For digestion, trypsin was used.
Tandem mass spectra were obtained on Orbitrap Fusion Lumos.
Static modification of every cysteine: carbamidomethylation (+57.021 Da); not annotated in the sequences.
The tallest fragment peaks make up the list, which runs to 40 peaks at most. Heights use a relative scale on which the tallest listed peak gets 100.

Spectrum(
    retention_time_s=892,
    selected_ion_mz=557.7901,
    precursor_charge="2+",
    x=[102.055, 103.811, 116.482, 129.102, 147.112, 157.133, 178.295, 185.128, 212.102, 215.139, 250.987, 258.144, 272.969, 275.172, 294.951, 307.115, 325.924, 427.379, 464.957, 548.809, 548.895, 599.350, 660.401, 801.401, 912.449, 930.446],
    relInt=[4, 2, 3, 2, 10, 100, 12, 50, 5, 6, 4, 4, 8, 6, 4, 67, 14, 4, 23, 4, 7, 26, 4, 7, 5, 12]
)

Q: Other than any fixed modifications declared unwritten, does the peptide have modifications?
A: No, none to report.

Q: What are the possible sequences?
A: ALESDPNLQK
Probability correct: 0.99
Competing matches: n/a

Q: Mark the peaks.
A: 102.055 (Imm-E); 129.102 (y1-H2O); 147.112 (y1); 157.133 (a2); 185.128 (b2); 212.102 (int PN); 258.144 (y2-NH3); 275.172 (y2); 599.350 (y5); 801.401 (y7); 912.449 (y8-H2O); 930.446 (y8)